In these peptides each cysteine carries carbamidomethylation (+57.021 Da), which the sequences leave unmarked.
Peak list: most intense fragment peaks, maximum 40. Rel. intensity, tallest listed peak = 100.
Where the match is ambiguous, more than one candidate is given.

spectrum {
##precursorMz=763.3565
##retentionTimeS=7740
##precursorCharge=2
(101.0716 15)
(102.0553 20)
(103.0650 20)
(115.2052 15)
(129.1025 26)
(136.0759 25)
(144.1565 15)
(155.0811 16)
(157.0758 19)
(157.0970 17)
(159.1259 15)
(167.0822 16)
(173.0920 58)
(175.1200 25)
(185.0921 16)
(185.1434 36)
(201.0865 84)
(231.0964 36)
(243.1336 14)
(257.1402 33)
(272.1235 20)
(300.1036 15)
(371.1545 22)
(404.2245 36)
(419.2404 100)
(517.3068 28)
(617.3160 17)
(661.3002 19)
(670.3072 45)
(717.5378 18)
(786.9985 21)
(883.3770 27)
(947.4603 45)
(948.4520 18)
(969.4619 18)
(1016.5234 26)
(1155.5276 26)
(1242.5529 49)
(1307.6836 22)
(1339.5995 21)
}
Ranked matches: {"VSPSADNCYIPFR": 0.99}
Modifications: only the fixed ones | Molecular formula: C67H100N18O21S | Precursor mass error: -3.1 ppm | Share of listed intensity explained: 33% | Bonds covered: 6 of 12 | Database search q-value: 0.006 | Precursor neutral mass: 1524.698 Da | Residues whose order the peaks leave open: V1-S2, A5-D6, N7-I10, P11-F12
Fragment matches: 419.2404 y3+, 1242.5529 y10+, 670.3072 y11++, 1155.5276 y9+, 175.1200 y1+, 136.0759 Imm-Y, 371.1545 int(PSAD), 1339.5995 y11+, 272.1235 int(SPS), 661.3002 y11-H2O++, 969.4619 y7+

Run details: Source organism: Physcomitrium patens. The sample: material: protonema; treatment: low light; mixed genotypes: wild type background (plastid roGFP2 sensor line) and gr1 knockout. Proteins were digested with trypsin. Precursors were fragmented using HCD; instrument: Q Exactive.